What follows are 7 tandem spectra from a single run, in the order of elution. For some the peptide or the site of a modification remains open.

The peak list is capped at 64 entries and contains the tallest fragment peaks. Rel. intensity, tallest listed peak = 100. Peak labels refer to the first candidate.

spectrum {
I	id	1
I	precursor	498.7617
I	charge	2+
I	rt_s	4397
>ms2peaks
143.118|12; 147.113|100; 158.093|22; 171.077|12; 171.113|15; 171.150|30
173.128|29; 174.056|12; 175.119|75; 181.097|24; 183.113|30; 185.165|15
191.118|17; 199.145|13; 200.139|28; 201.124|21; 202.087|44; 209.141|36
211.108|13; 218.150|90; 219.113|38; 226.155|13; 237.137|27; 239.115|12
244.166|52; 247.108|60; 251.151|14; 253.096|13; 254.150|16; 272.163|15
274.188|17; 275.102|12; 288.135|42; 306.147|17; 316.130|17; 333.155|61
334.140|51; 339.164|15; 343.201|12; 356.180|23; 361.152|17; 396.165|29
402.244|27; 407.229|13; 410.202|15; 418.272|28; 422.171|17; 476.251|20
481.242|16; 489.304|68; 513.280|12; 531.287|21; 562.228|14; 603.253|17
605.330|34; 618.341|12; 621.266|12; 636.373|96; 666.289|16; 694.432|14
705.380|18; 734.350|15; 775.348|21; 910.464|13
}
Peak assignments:
147.11	y1
218.15	y2
489.30	y5
636.37	y6
361.15	b3
666.29	b6
200.14	y2-H2O
201.12	y2-NH3
562.23	b5-NH3
333.16	a3
254.15	int ASI-H2O
272.16	int ASI
288.14	int FAS-H2O
306.15	int FAS
343.20	int ASIA
Top hit: NT(-h2o)YFASIAK (fairly high, 85%) / something else (very low, 15%)

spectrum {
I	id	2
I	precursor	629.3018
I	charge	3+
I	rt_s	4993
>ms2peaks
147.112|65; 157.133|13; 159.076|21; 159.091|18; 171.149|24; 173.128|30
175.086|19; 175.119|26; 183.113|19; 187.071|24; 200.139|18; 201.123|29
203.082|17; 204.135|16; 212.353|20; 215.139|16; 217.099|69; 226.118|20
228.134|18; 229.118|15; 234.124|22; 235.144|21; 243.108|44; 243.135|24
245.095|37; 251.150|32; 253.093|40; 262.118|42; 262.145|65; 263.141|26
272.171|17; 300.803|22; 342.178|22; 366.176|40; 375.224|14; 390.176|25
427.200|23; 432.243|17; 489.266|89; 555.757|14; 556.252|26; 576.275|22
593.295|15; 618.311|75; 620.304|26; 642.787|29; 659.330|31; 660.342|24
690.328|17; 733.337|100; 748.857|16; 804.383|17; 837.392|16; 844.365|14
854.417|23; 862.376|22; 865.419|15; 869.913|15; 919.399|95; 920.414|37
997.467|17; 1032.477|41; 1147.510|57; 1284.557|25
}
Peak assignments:
147.11	y1
375.22	y3
432.24	y4
489.27	y5
618.31	y6
733.34	y7
862.38	y8
919.40	y9
1032.48	y10
1147.51	y11
1284.56	y12
642.79	y12++
748.86	y14++
869.91	y16++
262.12	b2
390.18	b3
854.42	b7
844.37	y8-H2O
245.10	b2-NH3
837.39	b7-NH3
234.12	a2
159.08	int GE-CO
187.07	int GE
200.14	int QV-CO
201.12	int DI-CO
228.13	int QV
229.12	int DI
243.11	int NQ
251.15	int LH
253.09	int HD
342.18	int NQV
366.18	int LHD
Top hit: FNQVLHDIGEN(deam)EGGIDK (high, 99%)

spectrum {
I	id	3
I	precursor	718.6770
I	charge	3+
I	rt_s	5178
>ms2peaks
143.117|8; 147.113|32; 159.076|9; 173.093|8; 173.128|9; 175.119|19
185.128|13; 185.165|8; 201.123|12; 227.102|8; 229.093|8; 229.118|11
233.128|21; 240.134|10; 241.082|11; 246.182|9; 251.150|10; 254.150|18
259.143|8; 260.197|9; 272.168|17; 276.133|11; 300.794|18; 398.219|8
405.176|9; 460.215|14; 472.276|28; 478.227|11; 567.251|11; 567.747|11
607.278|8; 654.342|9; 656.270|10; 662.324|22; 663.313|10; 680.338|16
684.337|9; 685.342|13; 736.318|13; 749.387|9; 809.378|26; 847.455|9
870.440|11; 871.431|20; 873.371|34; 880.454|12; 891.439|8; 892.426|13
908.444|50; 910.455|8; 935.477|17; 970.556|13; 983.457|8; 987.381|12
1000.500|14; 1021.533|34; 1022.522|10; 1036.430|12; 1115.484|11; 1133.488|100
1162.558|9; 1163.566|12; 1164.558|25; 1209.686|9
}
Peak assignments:
147.11	y1
478.23	y3
607.28	y4
736.32	y5
873.37	y6
1036.43	y7
1133.49	y8
567.25	y8++
680.34	b5
809.38	b6
908.44	b7
1021.53	b8
460.22	y3-H2O
1115.48	y8-H2O
259.14	b2-NH3
662.32	b5-H2O
663.31	b5-NH3
891.44	b7-NH3
880.45	a7
201.12	int EV-CO
229.12	int EV
276.13	int FQ
405.18	int FQE
656.27	int PYHEE
567.75	y8++ M+1
Top hit: KFFQEEVIPYHEEW(ox)EK (medium, 75%) / something else (very low, 25%)

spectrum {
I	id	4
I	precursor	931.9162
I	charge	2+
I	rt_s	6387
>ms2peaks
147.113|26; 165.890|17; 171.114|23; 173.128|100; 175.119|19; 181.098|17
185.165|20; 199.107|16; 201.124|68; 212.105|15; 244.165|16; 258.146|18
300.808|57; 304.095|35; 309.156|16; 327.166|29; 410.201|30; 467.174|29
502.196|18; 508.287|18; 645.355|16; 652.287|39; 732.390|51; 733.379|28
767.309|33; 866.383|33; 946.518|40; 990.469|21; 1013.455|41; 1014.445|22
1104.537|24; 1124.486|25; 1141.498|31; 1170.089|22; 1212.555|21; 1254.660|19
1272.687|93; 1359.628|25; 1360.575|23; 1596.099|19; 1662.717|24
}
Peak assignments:
147.11	y1
467.17	y3
652.29	y4
767.31	y5
866.38	y6
1013.46	y7
1141.50	y8
1212.56	y9
1359.63	y10
1662.72	y13
201.12	b2
1124.49	y8-NH3
173.13	a2
304.10	int MGD
Top hit: TVMGDFAQFVDK(cam)C(cam)C(cam)K (medium, 75%) / something else (very low, 25%)

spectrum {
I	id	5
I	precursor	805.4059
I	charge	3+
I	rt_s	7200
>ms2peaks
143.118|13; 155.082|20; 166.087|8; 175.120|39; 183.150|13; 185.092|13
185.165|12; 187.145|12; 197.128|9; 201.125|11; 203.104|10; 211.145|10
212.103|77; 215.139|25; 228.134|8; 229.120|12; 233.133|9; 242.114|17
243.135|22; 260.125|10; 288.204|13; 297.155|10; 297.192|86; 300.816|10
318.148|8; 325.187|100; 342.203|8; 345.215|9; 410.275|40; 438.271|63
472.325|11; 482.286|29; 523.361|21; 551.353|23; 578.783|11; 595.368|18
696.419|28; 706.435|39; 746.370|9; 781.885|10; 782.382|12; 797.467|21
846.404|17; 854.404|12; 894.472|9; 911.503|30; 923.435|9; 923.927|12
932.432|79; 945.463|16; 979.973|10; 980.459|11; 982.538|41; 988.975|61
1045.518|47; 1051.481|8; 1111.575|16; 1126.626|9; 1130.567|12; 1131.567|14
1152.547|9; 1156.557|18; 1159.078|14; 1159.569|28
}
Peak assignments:
175.12	y1
288.20	y2
482.29	y4
595.37	y5
696.42	y6
797.47	y7
911.50	y8
982.54	y9
1111.58	y10
846.40	y15++
932.43	y17++
988.98	y18++
1045.52	y19++
1130.57	y21++
1159.08	y22++
155.08	b2
212.10	b3
325.19	b4
438.27	b5
551.35	b6
945.46	b10
1156.56	b12
233.13	y4-NH3++
894.47	y8-NH3
923.44	y17-H2O++
923.93	y17-NH3++
979.97	y18-H2O++
980.46	y18-NH3++
297.19	a4
410.28	a5
523.36	a6
185.09	int TT-H2O
187.15	int TI-CO
197.13	int TI-H2O
203.10	int TT
215.14	int TI
228.13	int GGL
Top hit: PGGLLLGDEAPNFEANTTIGHIR + a sodium ion in place of a proton (+21.982 Da) (site open) (fairly high, 90%)

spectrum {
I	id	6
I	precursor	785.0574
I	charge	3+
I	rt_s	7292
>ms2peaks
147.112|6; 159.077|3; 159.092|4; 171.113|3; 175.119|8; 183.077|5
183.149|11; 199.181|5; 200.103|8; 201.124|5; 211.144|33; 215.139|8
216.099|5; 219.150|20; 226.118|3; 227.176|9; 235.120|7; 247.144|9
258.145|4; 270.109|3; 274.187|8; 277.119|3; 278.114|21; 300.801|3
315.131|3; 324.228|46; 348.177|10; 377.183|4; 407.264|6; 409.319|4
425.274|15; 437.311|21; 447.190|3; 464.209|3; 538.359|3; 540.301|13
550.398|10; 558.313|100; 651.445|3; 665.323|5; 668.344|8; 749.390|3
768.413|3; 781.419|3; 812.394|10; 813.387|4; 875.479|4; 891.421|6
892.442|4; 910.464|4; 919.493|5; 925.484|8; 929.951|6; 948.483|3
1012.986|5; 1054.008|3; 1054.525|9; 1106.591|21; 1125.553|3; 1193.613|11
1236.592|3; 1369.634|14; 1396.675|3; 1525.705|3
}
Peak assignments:
147.11	y1
875.48	y8
1396.68	y12
1525.71	y13
929.95	y16++
1054.01	y18++
247.14	b2
1054.53	b9
258.15	y2-NH3
219.15	a2
Top hit: FVFTPHVEPEC(cam)LSESAILQK plus a sodium ion in place of a proton (+21.982 Da), site not determined (low, 40%) / something else (low, 60%)

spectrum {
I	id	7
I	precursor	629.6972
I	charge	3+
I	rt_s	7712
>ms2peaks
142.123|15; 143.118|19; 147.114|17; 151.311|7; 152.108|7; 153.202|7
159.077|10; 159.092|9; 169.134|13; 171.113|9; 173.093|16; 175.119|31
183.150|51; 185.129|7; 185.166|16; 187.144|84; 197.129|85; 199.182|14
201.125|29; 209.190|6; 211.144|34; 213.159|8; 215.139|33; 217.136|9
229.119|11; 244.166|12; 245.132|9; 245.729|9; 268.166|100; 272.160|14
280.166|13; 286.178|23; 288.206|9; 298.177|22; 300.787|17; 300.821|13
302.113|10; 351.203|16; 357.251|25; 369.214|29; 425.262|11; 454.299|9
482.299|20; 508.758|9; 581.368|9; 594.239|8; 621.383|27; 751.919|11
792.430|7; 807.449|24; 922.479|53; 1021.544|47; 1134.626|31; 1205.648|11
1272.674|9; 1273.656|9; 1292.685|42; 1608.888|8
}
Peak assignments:
175.12	y1
288.21	y2
425.26	y3
621.38	y5
807.45	y6
922.48	y7
1021.54	y8
1134.63	y9
1205.65	y10
1292.69	y11
751.92	y13++
215.14	b2
286.18	b3
482.30	b5
197.13	b2-H2O
268.17	b3-H2O
187.14	a2
143.12	int AV-CO
159.08	int SA
171.11	int AV
173.09	int TA
183.15	int PL-CO
185.13	int AL
185.17	int LV-CO
201.13	int LS
211.14	int PL
213.16	int LV
272.16	int TAV
280.17	int PLS-H2O
298.18	int PLS
369.21	int TAVP
581.37	int PLSALV
Top hit: LTAVPLSALVDE(cam)PVHIR (medium, 75%) / something else (very low, 25%)

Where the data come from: Organism: Rattus norvegicus. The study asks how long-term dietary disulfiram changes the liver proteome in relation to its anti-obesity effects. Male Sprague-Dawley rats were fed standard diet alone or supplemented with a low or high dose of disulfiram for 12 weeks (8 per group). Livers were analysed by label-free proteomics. Experimental condition: strain: Sprague-Dawley; material: liver; treatment: none (standard diet alone); dose: 0 mg/kg body weight; medium: standard diet; time: 12 weeks. Digestion protease: trypsin. Acquisition: HCD on Q Exactive.